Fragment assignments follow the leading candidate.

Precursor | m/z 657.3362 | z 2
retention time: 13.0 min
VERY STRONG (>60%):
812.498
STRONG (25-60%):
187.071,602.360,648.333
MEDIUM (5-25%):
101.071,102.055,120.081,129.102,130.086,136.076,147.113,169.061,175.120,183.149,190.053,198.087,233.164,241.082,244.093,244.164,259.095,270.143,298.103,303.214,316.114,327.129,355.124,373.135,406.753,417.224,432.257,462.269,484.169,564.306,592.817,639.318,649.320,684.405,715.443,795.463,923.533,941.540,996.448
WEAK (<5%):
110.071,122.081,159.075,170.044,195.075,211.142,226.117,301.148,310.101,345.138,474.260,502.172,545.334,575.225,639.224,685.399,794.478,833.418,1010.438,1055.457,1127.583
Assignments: y1 = 147.113 | y2 = 303.214 | y3 = 432.257 | y4 = 545.334 | y5 = 602.360 | y6 = 715.443 | y7 = 812.498 | y7²⁺ = 406.753 | y8 = 941.540 | y10²⁺ = 564.306 | y11²⁺ = 592.817 | b2 = 187.071 | b3 = 244.093 | b4 = 373.135 | y1-H2O = 129.102 | y1-NH3 = 130.086 | y8-H2O = 923.533 | y8-H2O²⁺ = 462.269 | b2-H2O = 169.061 | b4-H2O = 355.124 | b5-H2O = 484.169 | a1 = 102.055 | a2 = 159.075 | a4 = 345.138 | parent-H2O²⁺ = 648.333 | internal PL-CO = 183.149 | internal PL = 211.142 | internal GEE-H2O = 298.103 | internal GEE = 316.114
Call: EGGEEPLGIERK
How sure: 0.99
Also possible: nothing close
Molecular formula: C55H92N16O21
Mass error: -3.4 ppm
Intensity explained: 69%
Backbone bonds with an ion: 11 of 11
Protein: Paralemmin-3 (PALM3, A6NDB9)
Protein positions: 448-459
Order not fixed by the main ion series: none

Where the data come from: The biological source of the sample is Homo sapiens. The sample was digested using trypsin. The fragments were produced by HCD.